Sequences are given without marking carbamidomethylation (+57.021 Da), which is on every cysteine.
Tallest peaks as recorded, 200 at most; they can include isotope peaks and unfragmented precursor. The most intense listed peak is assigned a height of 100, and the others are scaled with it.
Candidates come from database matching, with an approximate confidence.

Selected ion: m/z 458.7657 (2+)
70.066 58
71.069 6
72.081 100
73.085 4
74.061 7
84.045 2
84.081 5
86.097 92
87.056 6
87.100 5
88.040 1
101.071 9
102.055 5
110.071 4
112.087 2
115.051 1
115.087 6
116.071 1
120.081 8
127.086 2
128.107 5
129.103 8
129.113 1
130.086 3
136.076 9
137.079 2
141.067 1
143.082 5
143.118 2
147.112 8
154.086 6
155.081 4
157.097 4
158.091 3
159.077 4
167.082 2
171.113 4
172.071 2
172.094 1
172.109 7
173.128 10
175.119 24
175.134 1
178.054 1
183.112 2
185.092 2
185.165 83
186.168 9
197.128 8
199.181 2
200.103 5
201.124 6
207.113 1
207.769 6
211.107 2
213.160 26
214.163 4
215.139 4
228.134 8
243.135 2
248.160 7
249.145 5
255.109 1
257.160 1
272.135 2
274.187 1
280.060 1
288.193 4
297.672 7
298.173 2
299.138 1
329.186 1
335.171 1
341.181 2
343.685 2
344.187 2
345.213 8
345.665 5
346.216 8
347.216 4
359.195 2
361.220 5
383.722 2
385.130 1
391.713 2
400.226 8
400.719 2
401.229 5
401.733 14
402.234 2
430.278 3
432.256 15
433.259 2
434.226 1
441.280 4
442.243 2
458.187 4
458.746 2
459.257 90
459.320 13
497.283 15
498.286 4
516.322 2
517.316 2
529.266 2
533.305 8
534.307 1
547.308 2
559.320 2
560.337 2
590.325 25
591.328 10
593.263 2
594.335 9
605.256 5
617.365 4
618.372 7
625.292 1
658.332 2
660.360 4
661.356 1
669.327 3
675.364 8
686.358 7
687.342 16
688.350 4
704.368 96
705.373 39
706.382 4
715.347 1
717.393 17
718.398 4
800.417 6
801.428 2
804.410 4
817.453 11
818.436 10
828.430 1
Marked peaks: 72.081 is imm(V), 73.085 is imm(V) iso1, 74.061 is imm(T), 86.097 is imm(L/I), 87.056 is imm(N), 87.100 is imm(L/I) iso1, 112.087 is imm(R-NH3), 129.113 is imm(R), 141.067 is GT-H2O internal, 158.091 is y1-NH3+, 159.077 is GT internal, 172.071 is NG internal, 175.119 is y1+, 185.165 is a2+, 186.168 is a2+ iso1, 213.160 is b2+, 214.163 is b2+ iso1, 228.134 is LN internal, 257.160 is y2-NH3+, 274.187 is y2+, 343.685 is y7-H2O++, 361.220 is y3+, 400.226 is y8-H2O++, 400.719 is y8-NH3++, 432.256 is y4+, 433.259 is y4+ iso1, 533.305 is y5+, 534.307 is y5+ iso1, 590.325 is y6+, 591.328 is y6+ iso1, 686.358 is y7-H2O+, 687.342 is y7-NH3+, 688.350 is y7-NH3+ iso1, 704.368 is y7+, 705.373 is y7+ iso1, 706.382 is y7+ iso2, 817.453 is y8+
Candidate peptides:
#1 VLNGTASVR, 0.99
Mods: none | Calculated mass: 915.5138 Da | Matched intensity: 53% | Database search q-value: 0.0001 | Protein's organism: Amycolatopsis mediterranei | Order taken from the database: none
Apparently also in the isolation window: VTGTEAALR (2+), giving 201.124 is b2+, 359.195 is b4+, 430.278 is y4+, 559.320 is y5+, 717.393 is y7+, 818.436 is y8+

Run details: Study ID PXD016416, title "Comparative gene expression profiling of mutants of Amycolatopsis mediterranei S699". Sample: Amycolatopsis mediterranei S699. Sample details: material: cells. For digestion, trypsin was used. Spectra from Q Exactive.